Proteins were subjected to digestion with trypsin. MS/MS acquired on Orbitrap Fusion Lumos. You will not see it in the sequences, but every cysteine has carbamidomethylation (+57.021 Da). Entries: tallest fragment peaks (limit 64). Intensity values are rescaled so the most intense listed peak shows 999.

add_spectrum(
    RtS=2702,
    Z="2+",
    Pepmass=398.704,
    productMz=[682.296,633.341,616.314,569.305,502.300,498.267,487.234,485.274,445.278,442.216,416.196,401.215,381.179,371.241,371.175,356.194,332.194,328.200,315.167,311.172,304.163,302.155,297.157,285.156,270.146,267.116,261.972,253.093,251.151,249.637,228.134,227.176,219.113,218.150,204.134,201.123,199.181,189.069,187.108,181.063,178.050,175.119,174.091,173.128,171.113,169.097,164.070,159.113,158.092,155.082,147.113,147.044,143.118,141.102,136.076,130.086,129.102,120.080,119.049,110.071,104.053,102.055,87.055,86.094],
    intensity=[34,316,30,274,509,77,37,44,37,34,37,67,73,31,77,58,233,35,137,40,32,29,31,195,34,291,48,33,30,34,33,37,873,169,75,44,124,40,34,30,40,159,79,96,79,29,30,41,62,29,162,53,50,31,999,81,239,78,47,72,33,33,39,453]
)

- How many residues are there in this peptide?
  Residues: 7.

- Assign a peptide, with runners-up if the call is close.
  {"YMGLNAK": "99%"}

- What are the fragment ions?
  Imm-N 87.055; Imm-M 104.053; y(1)-18 129.102; y(1)-17 130.086; Imm-Y 136.076; GL-28 internal 143.118; y(1) 147.113; GL internal 171.113; MG internal 189.069; y(2)-17 201.123; y(2) 218.150; LN internal 228.134; a(2) 267.116; GLN internal 285.156; MGL internal 302.155; y(3)-17 315.167; y(3) 332.194; GLNA internal 356.194; MGLN internal 416.196; y(4) 445.278; y(5)-17 485.274; y(5) 502.300; y(6)-17 616.314; y(6) 633.341